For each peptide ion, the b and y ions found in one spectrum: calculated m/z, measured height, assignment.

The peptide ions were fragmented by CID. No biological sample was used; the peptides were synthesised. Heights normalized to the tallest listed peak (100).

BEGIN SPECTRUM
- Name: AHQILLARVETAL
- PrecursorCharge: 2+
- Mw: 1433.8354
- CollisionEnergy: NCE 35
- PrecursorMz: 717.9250
209.1033,8 = b2
304.1867,4 = y3
337.1619,16 = b3
433.2293,3 = y4
436.7636,2 = y8²⁺
450.2459,15 = b4
452.2798,3 = b8²⁺
493.3057,1 = y9²⁺
501.8140,4 = b9²⁺
532.2977,5 = y5
563.3300,18 = b5
566.3353,22 = b10²⁺
613.8770,8 = y11²⁺
616.8591,73 = b11²⁺
652.3777,100 = b12²⁺
676.4141,25 = b6
682.4064,16 = y12²⁺
688.3988,30 = y6
747.4512,20 = b7
759.4359,29 = y7
872.5200,21 = y8
903.5523,13 = b8
985.6041,27 = y9
1002.6207,21 = b9
1098.6881,19 = y10
1131.6633,23 = b10
1226.7467,22 = y11
1232.7109,3 = b11
1303.7480,1 = b12
END SPECTRUM

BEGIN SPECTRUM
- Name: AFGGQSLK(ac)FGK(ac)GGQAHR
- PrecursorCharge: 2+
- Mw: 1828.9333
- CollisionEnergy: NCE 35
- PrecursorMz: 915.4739
276.1343,2 = b3
312.1779,6 = y2
333.1557,1 = b4
383.2150,10 = y3
416.2216,3 = b8²⁺
426.7254,2 = y8²⁺
461.2143,4 = b5
500.2596,2 = y9²⁺
511.2736,5 = y4
518.2665,1 = b10²⁺
548.2463,3 = b6
568.2950,14 = y5
585.3123,5 = y10²⁺
625.3165,52 = y6
641.8544,6 = y11²⁺
661.3304,8 = b7
685.3704,13 = y12²⁺
724.3701,2 = b14²⁺
749.3997,4 = y13²⁺
759.8886,2 = b15²⁺
777.9104,16 = y14²⁺
795.4220,22 = y7
806.4211,48 = y15²⁺
828.4181,3 = b16²⁺
831.4359,14 = b8
852.4435,76 = y8
879.9553,6 = y16²⁺
978.5043,11 = b9
999.5119,100 = y9
1035.5258,4 = b10
1169.6174,64 = y10
1205.6313,11 = b11
1262.6528,3 = b12
1282.7015,17 = y11
1319.6743,2 = b13
1369.7335,19 = y12
1447.7328,5 = b14
1518.7699,7 = b15
1554.8136,2 = y14
1611.8350,2 = y15
1655.8289,20 = b16
END SPECTRUM

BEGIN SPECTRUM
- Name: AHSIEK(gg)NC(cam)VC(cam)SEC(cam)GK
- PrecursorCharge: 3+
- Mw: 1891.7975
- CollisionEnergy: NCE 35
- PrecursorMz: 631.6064
204.1343,1 = y2
209.1033,16 = b2
296.1353,3 = b3
364.1649,8 = y3
370.6387,4 = y6²⁺
390.7036,5 = b6²⁺
409.2194,2 = b4
420.1729,2 = y7²⁺
447.7250,4 = b7²⁺
493.2075,5 = y4
500.1883,7 = y8²⁺
527.7404,8 = b8²⁺
538.2620,10 = b5
557.2097,4 = y9²⁺
577.2746,13 = b9²⁺
580.2396,19 = y5
657.2899,3 = b10²⁺
678.2787,9 = y10²⁺
700.8059,2 = b11²⁺
740.2702,66 = y6
742.8000,10 = y11²⁺
765.3272,3 = b12²⁺
780.3999,5 = b6
799.3420,16 = y12²⁺
839.3386,21 = y7
842.8580,100 = y13²⁺
845.3425,4 = b13²⁺
873.8533,2 = b14²⁺
894.4428,3 = b7
999.3693,8 = y8
1113.4122,4 = y9
END SPECTRUM

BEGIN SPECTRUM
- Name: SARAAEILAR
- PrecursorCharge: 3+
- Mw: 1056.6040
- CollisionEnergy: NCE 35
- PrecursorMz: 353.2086
158.0924,2 = b3²⁺
159.0764,4 = b2
175.1190,12 = y1
180.1237,19 = y3²⁺
229.1295,10 = b5²⁺
236.6657,36 = y4²⁺
246.1561,74 = y2
293.6508,42 = b6²⁺
301.1870,3 = y5²⁺
315.1775,4 = b3
336.7056,84 = y6²⁺
359.2401,100 = y3
386.2146,2 = b4
406.7349,27 = b8²⁺
442.2534,4 = b9²⁺
450.2747,16 = y8²⁺
457.2518,10 = b5
472.3242,44 = y4
485.7932,4 = y9²⁺
586.2944,63 = b6
601.3668,5 = y5
699.3784,23 = b7
END SPECTRUM

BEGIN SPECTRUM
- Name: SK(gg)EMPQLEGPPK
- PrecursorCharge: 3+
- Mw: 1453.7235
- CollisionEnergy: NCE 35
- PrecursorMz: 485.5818
147.1128,5 = y1
171.1128,1 = y3²⁺
199.6235,4 = y4²⁺
230.1135,1 = b3²⁺
244.1656,8 = y2
264.1448,2 = y5²⁺
295.6338,10 = b4²⁺
320.6869,23 = y6²⁺
330.1772,14 = b2
341.2183,28 = y3
344.1602,11 = b5²⁺
384.7162,6 = y7²⁺
398.2398,96 = y4
408.1895,65 = b6²⁺
433.2425,76 = y8²⁺
459.2198,22 = b3
464.7315,74 = b7²⁺
498.7628,13 = y9²⁺
527.2824,92 = y5
529.2527,62 = b8²⁺
557.7635,38 = b9²⁺
563.2841,25 = y10²⁺
590.2603,93 = b4
606.2899,17 = b10²⁺
640.3665,100 = y6
654.8163,19 = b11²⁺
684.3530,14 = y11²⁺
687.3130,7 = b5
768.4250,8 = y7
815.3716,27 = b6
865.4778,5 = y8
928.4557,3 = b7
END SPECTRUM

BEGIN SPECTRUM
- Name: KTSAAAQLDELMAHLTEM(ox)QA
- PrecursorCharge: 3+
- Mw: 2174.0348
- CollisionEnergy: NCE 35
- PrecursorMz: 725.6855
218.1135,3 = y2
265.6503,4 = b6²⁺
329.6796,10 = b7²⁺
365.1489,13 = y3
388.2191,1 = b4
423.1947,1 = y7²⁺
443.7351,1 = b9²⁺
459.2562,8 = b5
494.1915,8 = y4
508.2564,4 = b10²⁺
524.2335,3 = y9²⁺
530.2933,4 = b6
564.7984,9 = b11²⁺
580.7756,3 = y10²⁺
595.2392,8 = y5
630.3187,10 = b12²⁺
645.2969,6 = y11²⁺
658.3519,27 = b7
665.8372,6 = b13²⁺
702.8103,9 = y12²⁺
708.3232,32 = y6
734.3666,9 = b14²⁺
759.3524,3 = y13²⁺
771.4359,1 = b8
790.9087,42 = b15²⁺
841.4326,72 = b16²⁺
845.3822,6 = y7
858.9002,1 = y15²⁺
886.4629,4 = b9
894.4188,3 = y16²⁺
905.9538,99 = b17²⁺
916.4193,4 = y8
929.9373,3 = y17²⁺
979.4715,100 = b18²⁺
1015.5055,10 = b10
1023.9772,6 = y19²⁺
1043.5009,8 = b19²⁺
1047.4598,4 = y9
1128.5895,3 = b11
END SPECTRUM